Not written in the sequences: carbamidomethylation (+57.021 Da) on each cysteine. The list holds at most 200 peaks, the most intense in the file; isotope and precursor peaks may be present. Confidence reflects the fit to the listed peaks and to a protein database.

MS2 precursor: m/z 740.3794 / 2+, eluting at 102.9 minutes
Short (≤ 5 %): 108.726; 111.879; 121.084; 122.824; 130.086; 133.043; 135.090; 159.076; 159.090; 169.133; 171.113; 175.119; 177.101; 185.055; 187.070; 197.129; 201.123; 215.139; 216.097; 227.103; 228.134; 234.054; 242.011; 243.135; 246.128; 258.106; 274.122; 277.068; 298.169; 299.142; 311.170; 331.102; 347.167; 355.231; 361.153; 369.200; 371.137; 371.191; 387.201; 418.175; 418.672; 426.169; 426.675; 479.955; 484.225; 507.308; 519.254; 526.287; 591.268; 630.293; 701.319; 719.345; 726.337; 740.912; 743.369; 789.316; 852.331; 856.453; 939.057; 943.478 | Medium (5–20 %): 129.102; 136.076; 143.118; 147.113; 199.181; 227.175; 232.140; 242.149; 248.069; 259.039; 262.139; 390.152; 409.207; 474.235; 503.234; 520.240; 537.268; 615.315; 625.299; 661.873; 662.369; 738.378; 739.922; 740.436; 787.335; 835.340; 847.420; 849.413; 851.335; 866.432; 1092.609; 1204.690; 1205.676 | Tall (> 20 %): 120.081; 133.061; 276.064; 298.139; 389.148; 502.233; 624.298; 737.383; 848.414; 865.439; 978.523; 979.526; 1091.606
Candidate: DCLLIQLSQFDK (very high)
PTMs: only the fixed ones; Error: +0.2 ppm; Intensity explained: 70%; Bonds covered: 10 of 11; Organism: Escherichia coli; Measured neutral mass: 1478.744 Da; Order not fixed by the main ion series: D1-C2
Peaks accounted for: 147.113 (y1); 262.139 (y2); 409.207 (y3); 537.268 (y4); 624.298 (y5); 737.383 (y6); 865.439 (y7); 978.523 (y8); 1091.606 (y9); 1204.690 (y10); 276.064 (b2); 389.148 (b3); 502.233 (b4); 615.315 (b5); 743.369 (b6); 856.453 (b7); 129.102 (y1-H2O); 130.086 (y1-NH3); 519.254 (y4-H2O); 520.240 (y4-NH3); 848.414 (y7-NH3); 371.137 (b3-H2O); 484.225 (b4-H2O); 248.069 (a2); 361.153 (a3); 474.235 (a4); 199.181 (int LL-CO); 201.123 (int LS); 216.097 (int SQ); 227.175 (int LL); 242.149 (int IQ); 246.128 (int CL-CO); 274.122 (int CL); 355.231 (int LIQ); 120.081 (F immonium); 133.043 (C(cam) immonium); 121.084 (F immonium iso1); 277.068 (b2 iso1); 390.152 (b3 iso1); 503.234 (b4 iso1); 625.299 (y5 iso1); 849.413 (y7-NH3 iso1); 979.526 (y8 iso1); 1092.609 (y9 iso1)

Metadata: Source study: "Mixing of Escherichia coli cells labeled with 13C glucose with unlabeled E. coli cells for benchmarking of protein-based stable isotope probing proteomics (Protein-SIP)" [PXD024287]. Organism of origin: Escherichia coli. Experimental condition: strain: K-12; material: cell pellet; medium: M9 minimal medium with glucose. Peptides were produced with trypsin as the protease. Acquisition: HCD on Q Exactive Plus.